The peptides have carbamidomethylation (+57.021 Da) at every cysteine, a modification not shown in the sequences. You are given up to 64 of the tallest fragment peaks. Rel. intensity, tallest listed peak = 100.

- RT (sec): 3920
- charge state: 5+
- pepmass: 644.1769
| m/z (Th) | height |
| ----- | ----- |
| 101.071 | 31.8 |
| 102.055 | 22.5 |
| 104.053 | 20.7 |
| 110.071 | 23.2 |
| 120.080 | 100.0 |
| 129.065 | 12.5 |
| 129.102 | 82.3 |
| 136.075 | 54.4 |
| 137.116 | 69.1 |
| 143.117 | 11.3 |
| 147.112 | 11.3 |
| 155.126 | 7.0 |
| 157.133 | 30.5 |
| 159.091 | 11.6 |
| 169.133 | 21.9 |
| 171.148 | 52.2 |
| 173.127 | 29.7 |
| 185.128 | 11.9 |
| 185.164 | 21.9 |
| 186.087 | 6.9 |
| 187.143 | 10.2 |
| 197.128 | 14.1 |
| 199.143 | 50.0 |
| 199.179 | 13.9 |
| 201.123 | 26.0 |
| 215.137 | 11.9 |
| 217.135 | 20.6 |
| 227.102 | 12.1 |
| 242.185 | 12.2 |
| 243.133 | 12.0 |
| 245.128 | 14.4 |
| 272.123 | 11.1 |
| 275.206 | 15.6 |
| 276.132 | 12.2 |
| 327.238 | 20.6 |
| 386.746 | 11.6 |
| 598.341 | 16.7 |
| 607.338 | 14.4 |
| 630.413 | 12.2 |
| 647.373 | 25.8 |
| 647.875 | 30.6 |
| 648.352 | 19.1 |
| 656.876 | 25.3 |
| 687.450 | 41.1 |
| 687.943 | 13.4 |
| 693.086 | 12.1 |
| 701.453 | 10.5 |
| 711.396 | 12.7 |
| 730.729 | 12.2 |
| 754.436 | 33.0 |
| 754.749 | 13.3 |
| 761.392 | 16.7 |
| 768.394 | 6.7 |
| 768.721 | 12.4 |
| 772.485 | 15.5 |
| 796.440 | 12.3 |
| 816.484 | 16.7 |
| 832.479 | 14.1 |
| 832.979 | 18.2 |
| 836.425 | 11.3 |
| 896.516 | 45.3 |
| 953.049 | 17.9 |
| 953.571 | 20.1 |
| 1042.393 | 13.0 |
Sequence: VVLKSKDDQVTVIGAGVTLHEALAAAELLKK
ID confidence: 90%
Formula: C144H250N38O44; Monoisotopic mass: 3215.8493 Da; Protein match: Transketolase (TKT, P29401); Species: Homo sapiens; Order taken from the database: L3-T11, G14-A15, G16-V17, T18-L19, H20-E21, A22-A24, E27-L29
Fragment matches: 101.071 imm(Q), 102.055 imm(E), 110.071 imm(H), 129.102 y1-H2O, 147.112 y1, 171.148 a2, 186.087 internal GAG, 199.143 b2, 272.123 internal AAE, 275.206 y2, 386.746 y7²⁺, 598.341 b11-H2O²⁺, 607.338 b11²⁺, 630.413 y5, 647.373 y12²⁺, 647.875 b12-H2O²⁺, 648.352 b12-NH3²⁺, 656.876 b12²⁺, 701.453 y6, 730.729 b21³⁺, 754.436 y14²⁺, 772.485 y7, 832.479 y16²⁺, 832.979 y16²⁺ iso1, 896.516 y18²⁺, 953.049 y19²⁺, 953.571 b19-H2O²⁺

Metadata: Sample from Homo sapiens. The sample: material: cell lysate; method: SILAC, Q Exactive; silac pair: MCF-10A vs MCF-7. Enzyme: trypsin. For these spectra the fragmentation method was HCD.